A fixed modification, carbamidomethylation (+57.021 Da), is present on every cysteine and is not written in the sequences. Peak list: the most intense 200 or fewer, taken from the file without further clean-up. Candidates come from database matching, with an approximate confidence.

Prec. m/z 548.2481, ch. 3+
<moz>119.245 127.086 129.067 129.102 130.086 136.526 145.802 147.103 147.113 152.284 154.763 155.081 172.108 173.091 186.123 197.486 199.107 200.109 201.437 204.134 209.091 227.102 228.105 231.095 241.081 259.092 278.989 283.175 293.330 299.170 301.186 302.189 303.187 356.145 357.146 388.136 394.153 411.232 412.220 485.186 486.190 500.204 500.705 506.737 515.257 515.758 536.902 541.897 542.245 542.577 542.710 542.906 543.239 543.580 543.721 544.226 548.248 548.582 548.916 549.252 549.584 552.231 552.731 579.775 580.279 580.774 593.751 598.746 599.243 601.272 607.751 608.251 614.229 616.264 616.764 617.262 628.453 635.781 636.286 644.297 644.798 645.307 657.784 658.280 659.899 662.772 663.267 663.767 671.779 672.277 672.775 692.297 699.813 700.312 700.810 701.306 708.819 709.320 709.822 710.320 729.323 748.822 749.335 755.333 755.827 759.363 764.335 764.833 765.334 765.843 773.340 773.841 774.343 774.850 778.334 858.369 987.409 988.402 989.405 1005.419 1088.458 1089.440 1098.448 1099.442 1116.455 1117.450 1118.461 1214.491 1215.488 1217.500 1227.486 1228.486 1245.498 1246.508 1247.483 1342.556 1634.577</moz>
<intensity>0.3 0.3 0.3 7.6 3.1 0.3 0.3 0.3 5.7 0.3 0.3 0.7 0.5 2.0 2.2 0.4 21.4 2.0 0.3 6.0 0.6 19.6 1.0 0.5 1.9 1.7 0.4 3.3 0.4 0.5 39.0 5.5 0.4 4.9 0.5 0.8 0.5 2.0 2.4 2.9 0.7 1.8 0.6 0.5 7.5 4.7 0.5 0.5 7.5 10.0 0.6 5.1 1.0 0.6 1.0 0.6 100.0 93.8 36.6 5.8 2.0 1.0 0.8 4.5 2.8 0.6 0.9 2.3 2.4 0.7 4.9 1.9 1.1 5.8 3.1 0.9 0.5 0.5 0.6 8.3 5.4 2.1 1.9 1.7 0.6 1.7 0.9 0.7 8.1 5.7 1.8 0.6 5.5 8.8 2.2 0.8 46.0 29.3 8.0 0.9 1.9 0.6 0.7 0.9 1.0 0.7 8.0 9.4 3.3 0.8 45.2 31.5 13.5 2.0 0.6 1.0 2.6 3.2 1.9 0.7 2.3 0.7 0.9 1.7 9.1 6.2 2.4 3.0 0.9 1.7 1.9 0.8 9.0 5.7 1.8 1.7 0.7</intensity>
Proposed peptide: PEEEENRDSQQPGK
How sure: confident
PTMs: none | Formula: C65H103N21O29 | Precursor error: -0.4 ppm | Explained intensity: 88% | Backbone bonds with an ion: 12 of 13 | Protein match: Fanconi anemia group E protein (FANCE, Q9HB96) | Residues: 186-199 | Protein's organism: Homo sapiens | Precursor neutral mass: 1641.722 Da
Interpreted peaks:
- y1, 147.113
- y2, 204.134
- y3, 301.186
- y7, 759.363
- y9++, 515.257
- y10++, 579.775
- y11++, 644.297
- y12++, 708.819
- y13++, 773.340
- b2, 227.102
- b3, 356.145
- b4, 485.186
- b5, 614.229
- b8++, 500.204
- b9++, 543.721
- b10, 1214.491
- b10++, 607.751
- b11, 1342.556
- b11++, 671.779
- b13++, 748.822
- y1-H2O, 129.102
- y1-NH3, 130.086
- y2-H2O, 186.123
- y3-H2O, 283.175
- y4-H2O, 411.232
- y4-NH3, 412.220
- y9-NH3++, 506.737
- y11-NH3++, 635.781
- y12-H2O++, 699.813
- y12-NH3++, 700.312
- y13-H2O++, 764.335
- y13-NH3++, 764.833
- b2-H2O, 209.091
- b10-H2O++, 598.746
- b11-H2O++, 662.772
- a2, 199.107
- prec-H2O+++, 542.245
- prec-NH3+++, 542.577
- prec+++, 548.248
- int(PG-CO), 127.086
- int(PG), 155.081
- int(EE-CO), 231.095
- int(EE-H2O), 241.081
- int(EE), 259.092
- int(EEE), 388.136
- a2 M+1, 200.109
- b2 M+1, 228.105
- y3 M+1, 302.189
- b3 M+1, 357.146
- b4 M+1, 486.190
- b8++ M+1, 500.705
- y9++ M+1, 515.758
- prec-NH3+++ M+1, 542.906
- prec-NH3+++ M+2, 543.239
- b9++ M+1, 544.226
- prec+++ M+1, 548.582
- prec+++ M+2, 548.916
- prec+++ M+3, 549.252
- y10++ M+1, 580.279
- b10-H2O++ M+1, 599.243
- b10++ M+1, 608.251
- y11-NH3++ M+1, 636.286
- y11++ M+1, 644.798
- b11++ M+1, 672.277
- b11++ M+2, 672.775
- y12-NH3++ M+1, 700.810
- y12-NH3++ M+2, 701.306
- y12++ M+1, 709.320
- y12++ M+2, 709.822
- y12++ M+3, 710.320
- y13-NH3++ M+1, 765.334
- y13++ M+1, 773.841
- y13++ M+2, 774.343
- y13++ M+3, 774.850
- b10 M+1, 1215.488

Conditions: In terms of species, the sample is from Homo sapiens. The technique used to fragment the peptides was HCD.